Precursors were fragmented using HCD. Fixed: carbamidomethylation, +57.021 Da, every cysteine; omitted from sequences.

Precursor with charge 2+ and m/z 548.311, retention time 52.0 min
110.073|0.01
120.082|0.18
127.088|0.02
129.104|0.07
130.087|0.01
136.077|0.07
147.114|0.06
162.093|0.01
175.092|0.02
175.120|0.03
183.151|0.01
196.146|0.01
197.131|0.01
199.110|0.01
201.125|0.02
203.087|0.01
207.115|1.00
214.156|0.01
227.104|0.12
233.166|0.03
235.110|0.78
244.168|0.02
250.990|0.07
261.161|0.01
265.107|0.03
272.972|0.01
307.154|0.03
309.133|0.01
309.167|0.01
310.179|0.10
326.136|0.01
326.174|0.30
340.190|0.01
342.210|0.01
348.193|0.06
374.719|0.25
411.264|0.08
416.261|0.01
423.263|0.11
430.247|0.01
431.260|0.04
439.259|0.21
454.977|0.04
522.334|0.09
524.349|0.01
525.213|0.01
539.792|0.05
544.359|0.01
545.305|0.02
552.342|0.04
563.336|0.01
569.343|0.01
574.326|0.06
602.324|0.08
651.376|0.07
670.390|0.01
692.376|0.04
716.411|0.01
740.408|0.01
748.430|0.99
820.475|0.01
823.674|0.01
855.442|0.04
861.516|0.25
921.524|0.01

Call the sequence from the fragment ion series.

From precursor m/z 548.311 and charge 2+, the neutral mass comes to 1094.607 Da.

With water plus a proton (19.018) as the starting point, the y ladder from the C-terminus reads:
y1 147.114: +128.096 = K
y2 310.179: +163.065 = Y
y3 423.263: +113.084 = L/I
y4 522.334: +99.071 = V
y5 651.376: +129.042 = E
y6 748.430: +97.054 = P
y7 861.516: +113.086 = L/I
Subtract the last y ion from the whole peptide (MH+): 234.10 = a gap (could be A + Y, or F + S, or H + P, in either order)

b ladder as read from the N-terminus, with a proton (1.007) as the base:
b2 235.110: +234.103 = a gap (could be A + Y, or F + S, or H + P, in either order)
b3 348.193: +113.083 = L/I

Result: (234.103 Da)LPEVLYK, incomplete where a mass is shown. I and L are not distinguished.

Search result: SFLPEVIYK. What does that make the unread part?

234.103 = SF (calculated 234.100)
Peptide mass: 1094.601 Da (calculated).

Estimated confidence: secure, 99%
Annotation:
ion	m/z
Imm-F	120.082
y(1)-H2O	129.104
y(1)-NH3	130.087
Imm-Y	136.077
y(1)	147.114
int PE-CO	199.110
a(2)	207.115
int PE	227.104
int FL-CO	233.166
b(2)	235.110
int FL	261.161
y(2)	310.179
int PEV	326.174
int LPE	340.190
b(3)	348.193
y(6) 2+	374.719
y(3)	423.263
y(7) 2+	431.260
int LPEV	439.259
y(4)	522.334
int PEVIY	602.324
y(5)	651.376
y(6)	748.430
y(7)	861.516